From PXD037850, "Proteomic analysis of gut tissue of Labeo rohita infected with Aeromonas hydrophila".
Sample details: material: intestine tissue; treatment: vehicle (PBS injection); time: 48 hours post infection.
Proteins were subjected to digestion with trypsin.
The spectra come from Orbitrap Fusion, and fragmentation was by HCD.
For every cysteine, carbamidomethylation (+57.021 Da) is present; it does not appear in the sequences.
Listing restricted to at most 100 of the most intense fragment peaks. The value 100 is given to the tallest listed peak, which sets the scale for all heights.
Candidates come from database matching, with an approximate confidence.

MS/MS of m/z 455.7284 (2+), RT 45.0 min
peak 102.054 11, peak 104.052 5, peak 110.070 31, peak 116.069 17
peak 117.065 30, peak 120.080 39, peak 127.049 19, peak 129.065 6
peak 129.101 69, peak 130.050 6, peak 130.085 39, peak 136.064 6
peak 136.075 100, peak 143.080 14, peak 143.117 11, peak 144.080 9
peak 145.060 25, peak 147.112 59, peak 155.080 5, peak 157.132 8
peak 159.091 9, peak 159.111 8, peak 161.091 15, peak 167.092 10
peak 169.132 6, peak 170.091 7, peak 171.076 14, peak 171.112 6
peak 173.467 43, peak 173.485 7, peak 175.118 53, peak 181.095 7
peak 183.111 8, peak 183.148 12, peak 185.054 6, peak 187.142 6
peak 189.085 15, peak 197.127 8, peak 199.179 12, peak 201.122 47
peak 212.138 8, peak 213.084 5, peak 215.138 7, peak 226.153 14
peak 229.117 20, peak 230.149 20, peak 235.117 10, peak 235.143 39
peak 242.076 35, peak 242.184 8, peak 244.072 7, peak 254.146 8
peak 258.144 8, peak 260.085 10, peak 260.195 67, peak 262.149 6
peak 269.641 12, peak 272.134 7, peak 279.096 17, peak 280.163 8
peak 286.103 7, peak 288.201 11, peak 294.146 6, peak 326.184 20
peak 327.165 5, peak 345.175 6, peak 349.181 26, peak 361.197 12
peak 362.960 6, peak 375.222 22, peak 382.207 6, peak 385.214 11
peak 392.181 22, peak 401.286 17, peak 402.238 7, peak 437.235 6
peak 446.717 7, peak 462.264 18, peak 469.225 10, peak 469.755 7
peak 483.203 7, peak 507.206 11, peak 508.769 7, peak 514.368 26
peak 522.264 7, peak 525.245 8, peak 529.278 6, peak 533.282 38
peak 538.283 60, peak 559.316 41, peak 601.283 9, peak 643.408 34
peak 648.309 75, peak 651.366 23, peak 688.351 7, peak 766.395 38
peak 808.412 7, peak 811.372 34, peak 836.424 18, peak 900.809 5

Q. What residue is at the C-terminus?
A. K, that is, lysine.

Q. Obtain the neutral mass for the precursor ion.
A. 909.442 Da = 2 × (m/z − 1.00728).

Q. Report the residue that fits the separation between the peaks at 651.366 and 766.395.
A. Between the peaks lies a gap of 115.029, matching aspartate (D), for which the residue mass is 115.027.

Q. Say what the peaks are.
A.
* 147.112 = y1+
* 260.195 = y2+
* 375.222 = y3+
* 538.283 = y4+
* 269.641 = y4++
* 651.366 = y5+
* 326.184 = y5++
* 766.395 = y6+
* 145.060 = b2+
* 260.085 = b3+
* 129.101 = y1-H2O+
* 130.085 = y1-NH3+
* 242.184 = y2-H2O+
* 127.049 = b2-H2O+
* 242.076 = b3-H2O+
* 117.065 = a2+
* 446.717 = p-H2O++
* 392.181 = int(DIY)
* 507.206 = int(DIYD)
* 136.075 = imm. Y

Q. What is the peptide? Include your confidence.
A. GSDIYDLK
Estimated probability: 99%

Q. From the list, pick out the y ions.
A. y1, y2, y3, y4, y5 and y6.